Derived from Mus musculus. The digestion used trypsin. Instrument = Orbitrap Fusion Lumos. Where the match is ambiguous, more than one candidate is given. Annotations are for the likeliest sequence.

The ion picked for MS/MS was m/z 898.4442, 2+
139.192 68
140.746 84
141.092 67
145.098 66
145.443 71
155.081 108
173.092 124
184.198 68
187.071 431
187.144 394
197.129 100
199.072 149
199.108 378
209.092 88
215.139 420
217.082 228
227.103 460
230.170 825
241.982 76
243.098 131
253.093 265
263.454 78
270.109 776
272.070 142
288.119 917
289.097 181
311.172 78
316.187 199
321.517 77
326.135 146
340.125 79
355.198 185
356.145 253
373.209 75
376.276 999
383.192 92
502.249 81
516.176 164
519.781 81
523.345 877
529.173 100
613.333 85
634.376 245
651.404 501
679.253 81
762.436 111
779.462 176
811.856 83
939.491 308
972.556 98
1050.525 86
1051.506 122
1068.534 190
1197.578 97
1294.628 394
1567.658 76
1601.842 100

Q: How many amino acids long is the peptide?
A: A total of 13 residues.

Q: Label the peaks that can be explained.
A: 376.276 (y1); 523.345 (y2); 651.404 (y3); 779.462 (y4); 939.491 (y5); 1068.534 (y6); 1197.578 (y7); 1294.628 (y8); 187.071 (b2); 288.119 (b3); 502.249 (b5); 634.376 (y3-NH3); 762.436 (y4-NH3); 1050.525 (y6-H2O); 1051.506 (y6-NH3); 270.109 (b3-H2O); 383.192 (b4-H2O); 187.144 (int(TL-CO)); 197.129 (int(TL-H2O)); 199.072 (int(DT-H2O)); 199.108 (int(TP)); 209.092 (int(PE-H2O)); 215.139 (int(TL)); 217.082 (int(DT)); 227.103 (int(PE)); 289.097 (int(C[+57.0215]Q)); 316.187 (int(TLT)); 356.145 (int(PEE)); 516.176 (int(PEEC[+57.0215])); 230.170 (intact tag)

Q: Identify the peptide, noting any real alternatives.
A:
1. ADTLTPEEC[+57.0215]QQFK[+229.1629] 99%

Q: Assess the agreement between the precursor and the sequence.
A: Theoretical m/z = 898.4403, thus error = +4.3 ppm.

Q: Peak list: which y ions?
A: y1, y2, y3, y4, y5, y6, y7 and y8.

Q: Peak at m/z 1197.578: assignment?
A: The signal at m/z 1197.578 corresponds to y7, namely the last 7 residues (EECQQFK), charge 1+.

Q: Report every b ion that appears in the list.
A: b2, b3 and b5.